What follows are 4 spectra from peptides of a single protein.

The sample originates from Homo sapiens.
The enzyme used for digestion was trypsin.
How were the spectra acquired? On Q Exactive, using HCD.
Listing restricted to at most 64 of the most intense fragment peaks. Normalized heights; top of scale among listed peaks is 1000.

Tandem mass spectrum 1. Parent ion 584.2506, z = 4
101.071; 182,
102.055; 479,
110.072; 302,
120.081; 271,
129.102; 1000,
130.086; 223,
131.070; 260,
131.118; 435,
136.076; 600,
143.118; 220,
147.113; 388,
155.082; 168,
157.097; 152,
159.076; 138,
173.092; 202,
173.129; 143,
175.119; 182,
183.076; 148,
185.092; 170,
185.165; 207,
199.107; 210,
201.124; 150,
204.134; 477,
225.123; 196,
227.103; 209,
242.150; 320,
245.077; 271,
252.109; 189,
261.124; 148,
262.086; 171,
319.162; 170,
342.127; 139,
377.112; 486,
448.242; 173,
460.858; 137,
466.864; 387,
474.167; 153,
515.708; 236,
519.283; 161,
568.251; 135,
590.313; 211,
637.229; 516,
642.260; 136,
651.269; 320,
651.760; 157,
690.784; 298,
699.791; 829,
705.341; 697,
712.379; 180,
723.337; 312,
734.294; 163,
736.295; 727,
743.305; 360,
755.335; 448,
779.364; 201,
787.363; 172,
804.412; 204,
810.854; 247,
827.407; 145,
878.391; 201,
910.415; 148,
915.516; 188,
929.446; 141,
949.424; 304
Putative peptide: M[Oxidation]NDPYVLSPEDDDDHQKDGK
How sure: secure
Other possibilities: n/a
Annotation:
mz,ion
129.10,y(1)-H2O
699.79,y(12) 2+
736.30,b(6)
136.08,immonium Y
637.23,b(5)
377.11,b(3)
102.06,immonium E
204.13,y(2)
147.11,y(1)
466.86,y(12) 3+
743.31,y(13) 2+
651.27,y(11) 2+
110.07,immonium H
690.78,y(12)-H2O 2+
130.09,y(1)-NH3
101.07,immonium Q
712.38,y(6)
262.09,b(2)
319.16,y(3)
734.29,y(13)-H2O 2+
474.17,b(4)
827.41,y(7)
342.13,internal PED
642.26,y(11)-H2O 2+
568.25,prec-CH4SO 4+

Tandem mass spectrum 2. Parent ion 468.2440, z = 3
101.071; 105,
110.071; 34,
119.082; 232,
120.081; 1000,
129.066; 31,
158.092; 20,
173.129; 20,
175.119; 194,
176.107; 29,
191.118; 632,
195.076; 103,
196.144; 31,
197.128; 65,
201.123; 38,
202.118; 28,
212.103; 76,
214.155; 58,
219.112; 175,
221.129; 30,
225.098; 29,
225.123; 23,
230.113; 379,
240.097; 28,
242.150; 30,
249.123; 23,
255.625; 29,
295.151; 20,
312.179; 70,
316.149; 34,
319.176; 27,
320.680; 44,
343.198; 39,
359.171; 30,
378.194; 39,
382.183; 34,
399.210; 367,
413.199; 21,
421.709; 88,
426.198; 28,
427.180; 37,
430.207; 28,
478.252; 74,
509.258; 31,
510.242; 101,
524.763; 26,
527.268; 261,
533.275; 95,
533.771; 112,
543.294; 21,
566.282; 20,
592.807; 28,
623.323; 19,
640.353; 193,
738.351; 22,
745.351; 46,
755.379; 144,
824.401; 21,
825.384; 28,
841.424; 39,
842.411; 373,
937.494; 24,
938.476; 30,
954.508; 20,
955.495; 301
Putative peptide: AFTQLSN[Deamidated]LQSHR
How sure: secure
Other possibilities: n/a
Annotation:
mz,ion
120.08,immonium F
191.12,a(2)
230.11,internal TQ
842.41,y(7)
399.21,y(3)
955.50,y(8)
527.27,y(4)
175.12,y(1)
640.35,y(5)
219.11,b(2)
755.38,y(6)
533.77,y(9)-NH3 2+
101.07,immonium Q
510.24,y(4)-NH3
533.28,y(9)-H2O 2+
421.71,y(7) 2+
212.10,internal TQ-H2O
478.25,y(8) 2+
312.18,y(2)
214.16,internal QL-CO
745.35,b(7)-H2O
320.68,y(5) 2+
343.20,internal TQL
378.19,y(6) 2+
201.12,internal LS
382.18,y(3)-NH3
110.07,immonium H
316.15,internal LSN[Deamidated]
509.26,y(4)-H2O
221.13,internal FT-CO
242.15,internal QL
938.48,y(8)-NH3
255.63,y(4)-NH3 2+
225.10,internal SH
592.81,y(10) 2+
202.12,internal TQ-CO
430.21,b(4)-H2O
825.38,y(7)-NH3
937.49,y(8)-H2O
249.12,internal FT
738.35,y(6)-NH3
824.40,y(7)-H2O
543.29,b(5)-H2O
413.20,y(7)-NH3 2+
173.13,internal LS-CO
158.09,y(1)-NH3
295.15,y(2)-NH3
623.32,y(5)-NH3

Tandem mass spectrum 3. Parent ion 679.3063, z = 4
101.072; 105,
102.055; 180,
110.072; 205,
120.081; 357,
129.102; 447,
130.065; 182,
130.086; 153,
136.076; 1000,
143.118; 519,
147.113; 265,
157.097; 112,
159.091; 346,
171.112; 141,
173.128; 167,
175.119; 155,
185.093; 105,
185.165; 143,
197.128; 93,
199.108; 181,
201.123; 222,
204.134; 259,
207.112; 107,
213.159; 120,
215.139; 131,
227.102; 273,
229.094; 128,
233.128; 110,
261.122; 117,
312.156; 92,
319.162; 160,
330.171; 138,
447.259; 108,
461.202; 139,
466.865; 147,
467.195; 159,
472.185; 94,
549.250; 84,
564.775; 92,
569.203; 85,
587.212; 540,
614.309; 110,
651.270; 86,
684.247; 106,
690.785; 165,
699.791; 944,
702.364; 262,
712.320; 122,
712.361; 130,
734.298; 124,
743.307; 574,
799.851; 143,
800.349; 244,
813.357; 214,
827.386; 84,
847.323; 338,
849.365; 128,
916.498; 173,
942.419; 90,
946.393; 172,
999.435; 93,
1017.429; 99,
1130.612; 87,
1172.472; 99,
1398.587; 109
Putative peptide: GLPEMNDPYVLSPEDDDDHQKDGK
How sure: secure
Other possibilities: n/a
Annotation:
mz,ion
136.08,immonium Y
699.79,y(12) 2+
743.31,y(13) 2+
587.21,internal PEMND
143.12,a(2)
129.10,y(1)-H2O
227.10,internal PE
147.11,y(1)
204.13,y(2)
800.35,y(14) 2+ isotope
201.12,internal LS
110.07,immonium H
199.11,internal PE-CO
102.06,immonium E
173.13,internal LS-CO
690.79,y(12)-H2O 2+
319.16,y(3)
467.20,y(12) 3+ isotope
130.09,y(1)-NH3
466.87,y(12) 3+
185.17,internal VL-CO
799.85,y(14) 2+
171.11,b(2)
712.36,y(6)
734.30,y(13)-H2O 2+
213.16,internal VL
261.12,internal PY
157.10,internal SP-CO
233.13,internal PY-CO
1398.59,y(12)
447.26,y(4)
101.07,immonium Q
185.09,internal SP
1172.47,y(10)
1017.43,b(9)
472.19,internal PEMN
999.44,b(9)-H2O
942.42,y(8)
651.27,y(11) 2+
827.39,y(7)

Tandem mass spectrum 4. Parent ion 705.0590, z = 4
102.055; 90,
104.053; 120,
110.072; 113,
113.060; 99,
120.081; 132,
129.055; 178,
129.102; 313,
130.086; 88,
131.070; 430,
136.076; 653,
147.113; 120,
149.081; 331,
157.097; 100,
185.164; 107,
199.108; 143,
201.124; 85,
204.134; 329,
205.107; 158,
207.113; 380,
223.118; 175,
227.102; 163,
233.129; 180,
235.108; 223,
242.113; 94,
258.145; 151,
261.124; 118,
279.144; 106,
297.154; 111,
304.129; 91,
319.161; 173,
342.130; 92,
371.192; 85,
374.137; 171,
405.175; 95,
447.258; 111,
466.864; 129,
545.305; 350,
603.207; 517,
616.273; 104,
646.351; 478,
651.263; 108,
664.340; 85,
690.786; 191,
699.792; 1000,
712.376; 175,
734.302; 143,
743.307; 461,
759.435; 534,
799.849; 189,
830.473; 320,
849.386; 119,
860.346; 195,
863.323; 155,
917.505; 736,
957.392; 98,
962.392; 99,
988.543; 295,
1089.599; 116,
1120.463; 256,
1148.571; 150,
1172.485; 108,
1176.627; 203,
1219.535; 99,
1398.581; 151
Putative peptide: SGLPEM[Oxidation]NDPYVLSPEDDDDHQKDGK
How sure: probable
Other possibilities: n/a
Annotation:
mz,ion
699.79,y(12) 2+
136.08,immonium Y
603.21,internal PEM[Oxidation]ND
743.31,y(13) 2+
204.13,y(2)
129.10,y(1)-H2O
1120.46,b(10)
860.35,b(8)
690.79,y(12)-H2O 2+
799.85,y(14) 2+
712.38,y(6)
319.16,y(3)
374.14,internal PEM[Oxidation]
258.15,b(3)
1398.58,y(12)
734.30,y(13)-H2O 2+
466.86,y(12) 3+
147.11,y(1)
104.05,immonium M
849.39,y(15) 2+
110.07,immonium H
447.26,y(4)
1172.49,y(10)
651.26,y(11) 2+
1219.54,b(11)
957.39,b(9)
342.13,internal PED
102.06,immonium E
130.09,y(1)-NH3

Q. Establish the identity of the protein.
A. Zinc finger protein 384 (ZNF384, Q8TF68).

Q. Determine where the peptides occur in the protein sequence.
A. SGLPEMNDPYVLSPEDDDDHQKDGK (202-226), GLPEMNDPYVLSPEDDDDHQKDGK (203-226), MNDPYVLSPEDDDDHQKDGK (207-226), AFTQLSNLQSHR (383-394).

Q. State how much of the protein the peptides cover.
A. They cover 37 of 577 residues (6%).